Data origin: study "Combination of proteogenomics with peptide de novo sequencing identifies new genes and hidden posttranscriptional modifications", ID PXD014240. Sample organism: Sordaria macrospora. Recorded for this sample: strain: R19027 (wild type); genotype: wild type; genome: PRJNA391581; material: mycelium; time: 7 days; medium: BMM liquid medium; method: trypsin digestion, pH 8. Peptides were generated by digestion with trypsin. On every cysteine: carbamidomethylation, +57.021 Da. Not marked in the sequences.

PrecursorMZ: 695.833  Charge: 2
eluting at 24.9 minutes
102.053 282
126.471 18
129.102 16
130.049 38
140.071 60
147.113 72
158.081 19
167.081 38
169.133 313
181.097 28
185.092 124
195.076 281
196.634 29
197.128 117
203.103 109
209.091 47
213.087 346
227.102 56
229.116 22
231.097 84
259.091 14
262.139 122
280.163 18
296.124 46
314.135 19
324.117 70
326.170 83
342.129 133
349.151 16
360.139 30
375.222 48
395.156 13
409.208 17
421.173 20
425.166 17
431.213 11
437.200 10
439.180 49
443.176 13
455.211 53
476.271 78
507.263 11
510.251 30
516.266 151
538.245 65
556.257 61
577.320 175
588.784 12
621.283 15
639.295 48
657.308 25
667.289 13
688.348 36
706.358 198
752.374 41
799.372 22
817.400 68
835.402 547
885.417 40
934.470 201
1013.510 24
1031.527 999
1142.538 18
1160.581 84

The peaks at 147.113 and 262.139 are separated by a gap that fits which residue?
With a residue mass of 115.027, aspartate (D) matches the gap of 115.026.

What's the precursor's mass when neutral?
From (m/z − 1.00728) × 2 we get 1389.651 Da.

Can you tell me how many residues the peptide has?
Peptide length = 12 residues.

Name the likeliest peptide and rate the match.
1) ETEPVEETTLDK [near certain]

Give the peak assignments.
102.053 a1+, 129.102 y1-H2O+, 147.113 y1+, 169.133 internal-PV-CO, 197.128 internal-PV, 203.103 a2+, 209.091 internal-EP-H2O, 213.087 b2-H2O+, 227.102 internal-EP, 229.116 internal-VE, 231.097 b2+, 259.091 internal-EE, 262.139 y2+, 326.170 internal-EPV, 342.129 b3-H2O+, 360.139 b3+, 375.222 y3+, 431.213 internal-TTLD, 439.180 b4-H2O+, 455.211 internal-EPVE, 476.271 y4+, 507.263 y9-H2O++, 516.266 y9++, 538.245 b5-H2O+, 556.257 b5+, 577.320 y5+, 657.308 internal-PVEETT, 667.289 b6-H2O+, 688.348 y6-H2O+, 706.358 y6+, 817.400 y7-H2O+, 835.402 y7+, 934.470 y8+, 1013.510 y9-H2O+, 1031.527 y9+

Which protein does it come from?
AMP-activated protein kinase glycogen-binding domain-containing protein (SMACR_07073, A0A8S8ZLW7), residues 862 to 873.